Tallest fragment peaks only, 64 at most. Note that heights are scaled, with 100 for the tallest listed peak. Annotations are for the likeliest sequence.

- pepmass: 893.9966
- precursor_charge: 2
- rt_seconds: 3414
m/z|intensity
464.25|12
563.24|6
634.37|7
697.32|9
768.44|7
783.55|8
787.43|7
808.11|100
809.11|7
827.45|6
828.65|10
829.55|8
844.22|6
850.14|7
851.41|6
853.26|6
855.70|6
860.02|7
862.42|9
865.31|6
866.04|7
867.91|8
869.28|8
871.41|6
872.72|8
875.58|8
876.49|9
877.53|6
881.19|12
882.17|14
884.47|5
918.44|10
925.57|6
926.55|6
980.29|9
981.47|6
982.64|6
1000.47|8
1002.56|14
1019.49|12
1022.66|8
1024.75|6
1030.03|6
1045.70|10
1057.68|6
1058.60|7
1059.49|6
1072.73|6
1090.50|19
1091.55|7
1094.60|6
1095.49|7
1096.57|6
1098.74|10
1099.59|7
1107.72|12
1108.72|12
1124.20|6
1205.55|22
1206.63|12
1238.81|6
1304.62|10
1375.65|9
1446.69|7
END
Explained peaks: 787.43 (y7) | 918.44 (y8 +M) | 1019.49 (y9 +T) | 1090.50 (y10 +A) | 1205.55 (y11 +D) | 1304.62 (y12 +V) | 1375.65 (y13 +A) | 1446.69 (y14 +A) | 697.32 (b7) | 768.44 (b8 +A) | 1000.47 (b10 +TM) | 851.41 (b9-H2O) | 982.64 (b10-H2O) | 1091.55 (y10 M+1) | 1206.63 (y11 M+1)
Match: VKLAAVDATMNQVLASR
Chance of being right: 0.99
Not ruled out: none found
Molecular formula: C76H135N23O24S
Precursor error: +0.9 ppm
Bond coverage: 8 of 16
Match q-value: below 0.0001
Source protein: Protein disulfide-isomerase A6 (Pdia6, Q3TML0)
Position in protein: 220-236
Taxon: Mus musculus
Order not shown by the fragments: V1-L3, N11-R17

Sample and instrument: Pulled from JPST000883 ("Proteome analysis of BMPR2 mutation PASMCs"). Sample: Mus musculus. Experimental condition: material: pulmonary artery smooth muscle cells; treatment: hypoxia. Enzyme: trypsin. Instrument for these spectra: Orbitrap Fusion ETD. The fragment scans are low resolution (about ±0.5 m/z).